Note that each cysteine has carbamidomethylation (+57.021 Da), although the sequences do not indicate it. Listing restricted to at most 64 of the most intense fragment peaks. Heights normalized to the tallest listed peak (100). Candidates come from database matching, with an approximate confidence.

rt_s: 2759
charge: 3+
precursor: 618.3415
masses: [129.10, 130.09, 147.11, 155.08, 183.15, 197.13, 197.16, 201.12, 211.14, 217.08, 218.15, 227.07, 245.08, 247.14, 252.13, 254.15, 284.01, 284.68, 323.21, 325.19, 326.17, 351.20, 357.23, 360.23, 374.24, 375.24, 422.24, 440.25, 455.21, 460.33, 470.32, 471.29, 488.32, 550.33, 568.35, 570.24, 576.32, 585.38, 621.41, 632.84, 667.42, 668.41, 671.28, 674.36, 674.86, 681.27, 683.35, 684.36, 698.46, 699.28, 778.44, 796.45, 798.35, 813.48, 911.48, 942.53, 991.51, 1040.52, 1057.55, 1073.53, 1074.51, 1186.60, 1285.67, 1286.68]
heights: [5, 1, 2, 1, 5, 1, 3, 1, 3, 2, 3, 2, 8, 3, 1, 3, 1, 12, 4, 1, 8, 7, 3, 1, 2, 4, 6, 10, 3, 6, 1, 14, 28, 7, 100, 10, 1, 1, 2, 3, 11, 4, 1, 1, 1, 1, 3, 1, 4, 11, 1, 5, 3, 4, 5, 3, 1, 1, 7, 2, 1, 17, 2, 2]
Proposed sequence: KFVIPLDEDEVPPGVAK
Reliability: 99%
Molecular formula: C86H137N19O26 | Theoretical neutral mass: 1851.9982 Da | Mass error: +2.4 ppm | Taxon: Homo sapiens
Identified fragments: y6 at 568.35, b4 at 488.32, b10 at 1186.60, y5 at 471.29, y6++ at 284.68, internal-PLDEDE at 699.28, y7 at 667.42, internal-PLDED at 570.24, internal-PLD at 326.17, internal-DE at 245.08, internal-VPPG at 351.20, b9 at 1057.55, a4 at 460.33, internal-PPGVA at 422.24, internal-IP-CO at 183.15, y1-H2O at 129.10, y8 at 796.45, y9 at 911.48, b3 at 375.24, b7 at 813.48, b6 at 698.46, internal-IP at 211.14, b3-H2O at 357.23, internal-PLDE at 455.21, y13++ at 683.35, y2 at 218.15, internal-FV at 247.14, internal-PGV at 254.15, b8 at 942.53, y4 at 374.24, internal-DE-CO at 217.08, b11 M+1 at 1286.68, b11 at 1285.67, y1 at 147.11, internal-DE-H2O at 227.07, b5 at 585.38, b4-H2O at 470.32, internal-PG at 155.08, y10 at 1040.52, internal-VP at 197.13, internal-PPG at 252.13, y2-NH3 at 201.12, internal-FVI at 360.23, y8-H2O at 778.44, y1-NH3 at 130.09, internal-PGVA at 325.19

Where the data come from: The sample derives from Homo sapiens. The digest was prepared with trypsin. Dissociation method: HCD.